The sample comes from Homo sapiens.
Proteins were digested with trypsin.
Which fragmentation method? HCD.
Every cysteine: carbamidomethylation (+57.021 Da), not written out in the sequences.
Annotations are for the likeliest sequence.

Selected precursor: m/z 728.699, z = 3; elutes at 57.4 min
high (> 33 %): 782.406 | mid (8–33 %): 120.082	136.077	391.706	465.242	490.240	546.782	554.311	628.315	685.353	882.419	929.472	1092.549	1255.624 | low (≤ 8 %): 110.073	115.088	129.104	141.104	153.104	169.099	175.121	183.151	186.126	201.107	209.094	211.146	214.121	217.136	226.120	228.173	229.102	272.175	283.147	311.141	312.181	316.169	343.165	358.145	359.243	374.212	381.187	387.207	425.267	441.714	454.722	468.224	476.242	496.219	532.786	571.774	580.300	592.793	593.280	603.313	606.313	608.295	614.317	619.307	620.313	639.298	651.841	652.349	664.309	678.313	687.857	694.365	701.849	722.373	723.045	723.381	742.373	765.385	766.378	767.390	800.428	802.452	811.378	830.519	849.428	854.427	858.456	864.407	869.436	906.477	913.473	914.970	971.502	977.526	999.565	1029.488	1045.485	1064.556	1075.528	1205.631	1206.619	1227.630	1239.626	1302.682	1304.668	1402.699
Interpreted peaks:
| m/z | ion |
|---|---|
| 175.12 | y1 +R |
| 312.18 | y2 +H |
| 425.27 | y3 +L |
| 554.31 | y4 +E |
| 685.35 | y5 +M |
| 782.41 | y6 +P |
| 391.71 | y6^2 |
| 929.47 | y7 +F |
| 465.24 | y7^2 |
| 1205.63 | y9 +LY |
| 603.31 | y9^2 |
| 1302.68 | y10 +P |
| 651.84 | y10^2 |
| 913.47 | y15^2 |
| 496.22 | b4 |
| 664.31 | b6 +PA |
| 811.38 | b7 +F |
| 882.42 | b8 +A |
| 441.71 | b8^2 |
| 490.24 | b9^2 +P |
| 1092.55 | b10 +L |
| 546.78 | b10^2 |
| 1255.62 | b11 +Y |
| 628.32 | b11^2 |
| 1402.70 | b12 +F |
| 701.85 | b12^2 |
| 765.39 | y6-NH3 |
| 226.12 | b2-H2O |
| 864.41 | b8-H2O |
| 1075.53 | b10-NH3 |
| 619.31 | b11-H2O^2 |
| 468.22 | a4 |
| 854.43 | a8 |
| 1064.56 | a10 |
| 1227.63 | a11 |
| 141.10 | int. PA-CO |
| 169.10 | int. PA |
| 183.15 | int. PL-CO |
| 201.11 | int. PM-CO |
| 211.15 | int. PL |
| 229.10 | int. PM |
| 283.15 | int. YF-CO |
| 311.14 | int. YF |
| 316.17 | int. PAF |
| 358.15 | int. PME |
| 374.21 | int. PLY |
| 387.21 | int. PAFA |
| 608.30 | int. PMELH |
| 110.07 | Imm-H |
| 120.08 | Imm-F |
| 136.08 | Imm-Y |
Best hit: N[Deamidated]KDHPAFAPLYFPMELHR
P(correct): 98%
Source protein: Heme oxygenase 2 (HMOX2, P30519)
Neutral mass: 2183.075 Da